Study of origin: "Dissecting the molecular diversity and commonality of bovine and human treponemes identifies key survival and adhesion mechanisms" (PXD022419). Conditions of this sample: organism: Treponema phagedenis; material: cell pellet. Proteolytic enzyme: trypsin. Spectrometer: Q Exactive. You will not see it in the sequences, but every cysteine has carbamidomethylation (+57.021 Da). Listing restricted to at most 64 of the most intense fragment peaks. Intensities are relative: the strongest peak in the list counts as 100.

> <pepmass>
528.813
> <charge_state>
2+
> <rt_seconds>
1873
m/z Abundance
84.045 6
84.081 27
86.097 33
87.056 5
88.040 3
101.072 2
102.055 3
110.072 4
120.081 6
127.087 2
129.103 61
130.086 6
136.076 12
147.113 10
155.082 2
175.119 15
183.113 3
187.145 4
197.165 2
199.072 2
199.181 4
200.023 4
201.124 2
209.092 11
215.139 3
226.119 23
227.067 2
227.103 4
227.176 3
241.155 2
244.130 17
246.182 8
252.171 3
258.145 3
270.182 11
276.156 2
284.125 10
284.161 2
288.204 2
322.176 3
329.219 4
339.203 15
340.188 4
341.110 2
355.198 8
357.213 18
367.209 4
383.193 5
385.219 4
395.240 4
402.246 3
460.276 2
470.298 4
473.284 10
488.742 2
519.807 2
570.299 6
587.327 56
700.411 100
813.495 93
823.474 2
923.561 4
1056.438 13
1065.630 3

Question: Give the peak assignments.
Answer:
  700.411 y6
  813.495 y7
  587.327 y5
  86.097 imm L/I
  84.081 imm K-NH3
  226.119 b2-H2O
  357.213 b3
  244.130 b2
  339.203 b3-H2O
  175.119 y1
  473.284 y4
  570.299 y5-NH3
  87.056 imm N
  470.298 b4
  340.188 b3-NH3
  199.181 internal LI-CO
  385.219 b7++
  329.219 a3
  227.103 b2-NH3
  402.246 y3
  227.176 internal LI
  88.040 a1
  288.204 y2
  519.807 precursor-H2O++
  284.161 b5-NH3++

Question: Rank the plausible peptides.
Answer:
* DKLINANLR (very high)

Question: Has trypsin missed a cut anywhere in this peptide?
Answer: 1 in total, after K2.

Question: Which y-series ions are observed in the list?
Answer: y1, y2, y3, y4, y5, y6 and y7.